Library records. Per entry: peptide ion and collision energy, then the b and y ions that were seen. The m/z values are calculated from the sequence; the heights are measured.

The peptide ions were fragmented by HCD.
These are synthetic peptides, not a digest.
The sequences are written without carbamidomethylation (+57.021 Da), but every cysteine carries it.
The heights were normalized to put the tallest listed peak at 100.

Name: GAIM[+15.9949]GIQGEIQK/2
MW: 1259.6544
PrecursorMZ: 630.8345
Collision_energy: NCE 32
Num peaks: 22
129.066 4 b2
147.113 19 y1
242.150 61 b3
275.171 21 y2
351.693 2 y6^2
388.255 22 y3
389.185 15 b4
408.235 1 y7^2
446.207 16 b5
510.263 19 y9^2
517.298 7 y4
559.291 9 b6
566.805 10 y10^2
574.320 50 y5
687.349 2 b7
702.378 48 y6
744.371 1 b8
815.462 18 y7
872.484 100 y8
986.498 2 b10
1019.519 42 y9
1132.603 2 y10

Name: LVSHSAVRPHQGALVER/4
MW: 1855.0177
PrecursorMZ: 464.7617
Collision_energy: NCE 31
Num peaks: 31
175.119 17 y1
202.119 1 y3^2
213.160 15 b2
284.168 1 b8^3
294.179 1 y5^2
304.162 11 y2
386.719 1 y7^2
403.230 24 y3
404.891 3 b11^3
423.899 8 b12^3
447.578 4 b13^3
473.932 4 y13^3
474.275 3 b9^2
516.314 15 y4
519.618 47 y14^3
524.283 2 b5
542.804 14 b10^2
548.629 100 y15^3
581.652 34 y16^3
581.826 4 y10^2
587.351 6 y5
631.360 11 y11^2
635.344 6 b12^2
644.373 18 y6
666.878 29 y12^2
670.863 8 b13^2
710.394 94 y13^2
727.405 2 b14^2
772.431 2 y7
778.924 3 y14^2
1006.543 2 y9

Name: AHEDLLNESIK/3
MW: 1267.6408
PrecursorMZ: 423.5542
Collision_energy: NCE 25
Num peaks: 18
147.113 10 y1
209.103 9 b2
227.090 1 b4^2
260.197 6 y2
283.632 2 b5^2
295.661 5 y5^2
338.146 3 b3
340.174 2 b6^2
347.229 11 y3
352.203 2 y6^2
453.173 38 b4
476.271 14 y4
566.257 100 b5
590.314 85 y5
679.341 9 b6
703.398 7 y6
793.384 2 b7
816.483 2 y7

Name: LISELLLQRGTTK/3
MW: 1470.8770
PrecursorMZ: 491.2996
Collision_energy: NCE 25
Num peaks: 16
147.113 2 y1
227.175 10 b2
248.160 1 y2
314.207 1 b3
402.240 1 y7^2
406.230 1 y4
443.250 1 b4
458.782 2 y8^2
515.324 4 y9^2
556.334 1 b5
579.846 3 y10^2
623.362 100 y11^2
679.904 11 y12^2
690.389 1 y6
803.473 1 y7
916.557 1 y8

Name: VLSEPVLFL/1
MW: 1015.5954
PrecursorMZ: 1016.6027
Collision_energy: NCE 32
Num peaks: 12
132.102 1 y1
213.160 98 b2
279.170 39 y2
300.192 43 b3
392.254 30 y3
429.234 37 b4
491.323 3 y4
526.287 75 b5
588.376 100 y5
625.356 36 b6
717.418 2 y6
738.440 12 b7

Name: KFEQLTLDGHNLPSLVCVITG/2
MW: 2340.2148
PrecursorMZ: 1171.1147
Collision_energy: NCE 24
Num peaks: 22
290.171 1 y3
389.239 1 y4
405.213 1 b3
549.270 10 y5
646.356 3 b5
648.339 3 y6
747.391 2 b13^2
747.404 2 b6
847.449 4 b15^2
860.488 3 b7
896.983 15 b16^2
945.507 16 y9
975.515 10 b8
976.999 22 b17^2
1026.533 65 b18^2
1058.591 1 y10
1083.075 100 b19^2
1133.599 52 b20^2
1283.638 2 b11
1366.715 4 y13
1396.722 9 b12
1481.742 1 y14

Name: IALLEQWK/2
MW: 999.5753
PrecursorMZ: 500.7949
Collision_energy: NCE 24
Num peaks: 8
147.113 40 y1
185.128 80 b2
298.213 18 b3
408.734 28 y6^2
590.293 42 y4
703.377 59 y5
816.461 100 y6
887.499 46 y7

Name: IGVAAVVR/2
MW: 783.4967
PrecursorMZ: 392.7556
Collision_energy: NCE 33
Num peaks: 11
171.113 28 b2
175.119 36 y1
270.181 7 b3
274.187 3 y2
341.218 6 b4
373.256 10 y3
444.293 36 y4
511.324 3 b6
515.330 79 y5
614.398 23 y6
671.420 100 y7